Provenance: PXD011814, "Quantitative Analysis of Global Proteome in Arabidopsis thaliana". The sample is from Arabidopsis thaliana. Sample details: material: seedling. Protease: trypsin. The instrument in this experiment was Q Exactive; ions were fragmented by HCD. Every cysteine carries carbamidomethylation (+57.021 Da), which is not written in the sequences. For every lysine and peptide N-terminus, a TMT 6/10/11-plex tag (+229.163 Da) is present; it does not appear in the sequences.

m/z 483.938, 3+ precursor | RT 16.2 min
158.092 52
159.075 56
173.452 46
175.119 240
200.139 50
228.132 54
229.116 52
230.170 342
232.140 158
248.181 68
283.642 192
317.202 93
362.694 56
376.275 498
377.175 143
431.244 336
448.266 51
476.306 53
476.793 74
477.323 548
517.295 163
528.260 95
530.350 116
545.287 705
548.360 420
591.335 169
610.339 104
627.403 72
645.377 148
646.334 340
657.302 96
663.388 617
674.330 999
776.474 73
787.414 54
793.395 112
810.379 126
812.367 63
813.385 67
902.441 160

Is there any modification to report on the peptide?
No, none to report.

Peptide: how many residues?
Residues: 9.

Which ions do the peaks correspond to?
376.275 -> y1; 477.323 -> y2; 548.360 -> y3; 663.388 -> y4; 776.474 -> y5; 317.202 -> b1; 431.244 -> b2; 545.287 -> b3; 674.330 -> b4; 787.414 -> b5; 902.441 -> b6; 530.350 -> y3-H2O; 645.377 -> y4-H2O; 528.260 -> b3-NH3; 657.302 -> b4-NH3; 517.295 -> a3; 646.334 -> a4; 229.116 -> int. LD; 230.170 -> whole tag

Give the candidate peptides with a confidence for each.
SNNELDATK (almost certain)

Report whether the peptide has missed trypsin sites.
None.

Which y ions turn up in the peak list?
y1, y2, y3, y4 and y5.

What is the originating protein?
Bifunctional dTDP-4-dehydrorhamnose 3,5-epimerase/dTDP-4-dehydrorhamnose reductase (NRS/ER, Q9LQ04), residues 263 to 271; the same sequence is also encoded elsewhere (other genes: 2).

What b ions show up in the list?
b1, b2, b3, b4, b5 and b6.